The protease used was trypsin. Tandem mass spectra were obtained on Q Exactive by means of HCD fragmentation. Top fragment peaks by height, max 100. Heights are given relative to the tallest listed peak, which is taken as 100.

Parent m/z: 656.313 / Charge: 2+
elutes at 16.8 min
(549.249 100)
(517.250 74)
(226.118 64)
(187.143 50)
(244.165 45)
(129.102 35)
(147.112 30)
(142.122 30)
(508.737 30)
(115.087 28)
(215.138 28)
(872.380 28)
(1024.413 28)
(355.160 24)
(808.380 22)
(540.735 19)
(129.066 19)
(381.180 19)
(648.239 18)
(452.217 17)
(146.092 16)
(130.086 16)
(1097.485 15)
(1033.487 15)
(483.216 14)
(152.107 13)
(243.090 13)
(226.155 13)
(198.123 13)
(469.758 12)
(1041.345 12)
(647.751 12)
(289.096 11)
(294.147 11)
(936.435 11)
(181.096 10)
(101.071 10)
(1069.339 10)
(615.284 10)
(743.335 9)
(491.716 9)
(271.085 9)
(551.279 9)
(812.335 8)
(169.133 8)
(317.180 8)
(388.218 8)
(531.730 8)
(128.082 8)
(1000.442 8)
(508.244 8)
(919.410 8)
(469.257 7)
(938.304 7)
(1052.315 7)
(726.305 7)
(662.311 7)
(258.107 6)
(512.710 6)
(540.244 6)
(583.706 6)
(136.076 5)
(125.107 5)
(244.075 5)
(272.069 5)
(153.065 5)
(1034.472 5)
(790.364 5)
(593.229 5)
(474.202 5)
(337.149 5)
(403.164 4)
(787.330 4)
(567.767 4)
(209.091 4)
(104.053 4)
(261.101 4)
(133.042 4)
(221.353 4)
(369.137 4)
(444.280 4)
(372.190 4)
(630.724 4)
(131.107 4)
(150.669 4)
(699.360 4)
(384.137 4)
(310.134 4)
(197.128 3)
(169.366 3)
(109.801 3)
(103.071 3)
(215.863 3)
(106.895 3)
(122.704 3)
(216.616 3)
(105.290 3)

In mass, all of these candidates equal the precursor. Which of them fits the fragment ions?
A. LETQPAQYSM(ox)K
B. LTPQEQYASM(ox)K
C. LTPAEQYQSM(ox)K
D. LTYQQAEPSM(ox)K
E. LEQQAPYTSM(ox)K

B, i.e. LTPQEQYASM(ox)K. Matched b and y fragment ions: 4 for A, 11 for B, 7 for C, 6 for D and 3 for E.

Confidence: high
Fragment annotation: {"immonium Q": 101.071, "immonium M": 104.053, "y1-H2O": 129.102, "y1-NH3": 130.086, "immonium Y": 136.076, "y1": 147.112, "a2": 187.143, "b2-H2O": 197.128, "b2": 215.138, "y2": 294.147, "y3-CH4SO": 317.180, "int(PQE-H2O)": 337.149, "int(PQE)": 355.160, "y3": 381.180, "y4-CH4SO": 388.218, "y4": 452.217, "int(PQEQ)": 483.216, "y8-H2O^2": 491.716, "y9-CH4SO^2": 517.250, "y9-H2O^2": 540.244, "y9-NH3^2": 540.735, "y9^2": 549.249, "b5-H2O": 551.279, "y5": 615.284, "y6-NH3": 726.305, "y6": 743.335, "y7-CH4SO": 808.380, "y7": 872.380, "y8-CH4SO": 936.435, "y8": 1000.442, "y9-CH4SO": 1033.487, "y9": 1097.485}